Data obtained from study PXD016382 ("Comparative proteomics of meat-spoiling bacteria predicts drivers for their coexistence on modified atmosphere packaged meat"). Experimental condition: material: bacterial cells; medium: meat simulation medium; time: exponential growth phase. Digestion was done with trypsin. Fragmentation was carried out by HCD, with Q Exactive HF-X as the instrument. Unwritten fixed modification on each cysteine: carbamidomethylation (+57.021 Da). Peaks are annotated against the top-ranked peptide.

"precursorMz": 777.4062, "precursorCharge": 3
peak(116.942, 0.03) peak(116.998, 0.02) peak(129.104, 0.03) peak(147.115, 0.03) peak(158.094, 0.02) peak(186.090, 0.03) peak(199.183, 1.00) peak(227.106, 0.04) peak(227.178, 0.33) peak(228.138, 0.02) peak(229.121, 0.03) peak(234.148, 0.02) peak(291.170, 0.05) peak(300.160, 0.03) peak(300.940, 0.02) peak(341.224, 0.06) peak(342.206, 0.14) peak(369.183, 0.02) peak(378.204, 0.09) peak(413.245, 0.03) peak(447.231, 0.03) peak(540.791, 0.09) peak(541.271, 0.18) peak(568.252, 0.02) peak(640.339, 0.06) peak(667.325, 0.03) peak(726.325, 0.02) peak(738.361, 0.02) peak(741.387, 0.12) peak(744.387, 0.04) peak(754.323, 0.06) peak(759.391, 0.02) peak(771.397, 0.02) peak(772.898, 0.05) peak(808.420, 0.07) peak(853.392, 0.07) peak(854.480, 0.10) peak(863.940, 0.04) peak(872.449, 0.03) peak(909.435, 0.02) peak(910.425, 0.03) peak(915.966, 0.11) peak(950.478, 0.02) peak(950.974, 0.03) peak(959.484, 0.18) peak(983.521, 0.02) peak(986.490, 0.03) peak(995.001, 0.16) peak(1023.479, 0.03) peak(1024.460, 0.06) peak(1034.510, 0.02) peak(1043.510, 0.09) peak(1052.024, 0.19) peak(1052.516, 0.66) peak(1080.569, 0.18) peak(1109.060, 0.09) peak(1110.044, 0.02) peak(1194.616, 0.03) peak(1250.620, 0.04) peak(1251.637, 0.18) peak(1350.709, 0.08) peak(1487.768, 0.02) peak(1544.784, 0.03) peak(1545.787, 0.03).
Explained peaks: 147.115 (y1 +K) | 234.148 (y2 +S) | 291.170 (y3 +G) | 378.204 (y4 +S) | 541.271 (y5 +Y) | 640.339 (y6 +V) | 741.387 (y7 +T) | 854.480 (y8 +L) | 983.521 (y9 +E) | 1080.569 (y10 +P) | 540.791 (y10^2) | 1194.616 (y11 +N) | 1251.637 (y12 +G) | 1350.709 (y13 +V) | 1487.768 (y14 +H) | 744.387 (y14^2) | 1544.784 (y15 +G) | 772.898 (y15^2) | 808.420 (y16^2 +A) | 872.449 (y17^2 +Q) | 915.966 (y18^2 +S) | 959.484 (y19^2 +S) | 995.001 (y20^2 +A) | 1052.516 (y21^2 +N(+0.98)) | 1109.060 (y22^2 +I) | 227.178 (b2 +II) | 342.206 (b3 +N(+0.98)) | 413.245 (b4 +A) | 1250.620 (b13) | 129.104 (y1-18) | 863.940 (y17-17^2) | 950.478 (y19-18^2) | 950.974 (y19-17^2) | 986.490 (y20-17^2) | 1043.510 (y21-18^2) | 199.183 (a2) | 771.397 (precursor-18^3) | 227.106 (internal PE) | 229.121 (internal IN(+0.98)) | 300.160 (internal IN(+0.98)A) | 1545.787 (y15 isotope)
Possible peptides:
1) IIN(+0.98)ASSQAGHVGNPELTVYSGSK [confident, 99%]
Chemical formula: C100H160N28O36
Calculated monoisotopic mass: 2329.1550 Da
Mass error: +17.9 ppm
Cleavages seen: 22 of 22